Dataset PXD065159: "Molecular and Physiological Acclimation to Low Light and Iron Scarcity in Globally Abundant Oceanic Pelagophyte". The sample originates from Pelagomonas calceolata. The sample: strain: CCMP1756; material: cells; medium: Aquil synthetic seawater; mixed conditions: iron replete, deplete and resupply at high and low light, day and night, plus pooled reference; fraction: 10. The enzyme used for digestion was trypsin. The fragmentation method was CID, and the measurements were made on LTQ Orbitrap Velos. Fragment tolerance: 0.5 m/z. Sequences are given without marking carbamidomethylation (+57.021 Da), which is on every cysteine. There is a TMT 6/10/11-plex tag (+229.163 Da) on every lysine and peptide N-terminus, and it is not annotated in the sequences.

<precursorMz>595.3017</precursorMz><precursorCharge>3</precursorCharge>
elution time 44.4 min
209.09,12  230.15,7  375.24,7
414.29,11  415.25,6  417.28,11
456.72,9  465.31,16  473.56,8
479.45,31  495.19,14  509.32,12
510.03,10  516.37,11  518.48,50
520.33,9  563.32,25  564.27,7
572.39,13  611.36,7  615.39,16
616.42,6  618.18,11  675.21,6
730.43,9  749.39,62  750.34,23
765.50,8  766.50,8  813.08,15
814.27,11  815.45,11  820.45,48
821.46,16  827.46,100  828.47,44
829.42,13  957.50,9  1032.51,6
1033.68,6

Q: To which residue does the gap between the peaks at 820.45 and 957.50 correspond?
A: The separation is 137.05, consistent with histidine (H) at residue mass 137.06.

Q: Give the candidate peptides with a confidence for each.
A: AFDADAHPDVVAGNR 99%

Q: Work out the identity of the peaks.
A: 417.28 y4, 209.09 y4^2+, 516.37 y5, 615.39 y6, 730.43 y7, 827.46 y8, 414.29 y8^2+, 518.48 y10^2+, 611.36 y12^2+, 563.32 b3, 749.39 b5, 375.24 b5^2+, 820.45 b6, 957.50 b7, 479.45 b7^2+, 509.32 y10-H2O^2+, 564.27 b3 iso1, 750.34 b5 iso1, 821.46 b6 iso1, 828.47 y8 iso1

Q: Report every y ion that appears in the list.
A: y4, y5, y6, y7, y8, y10 and y12.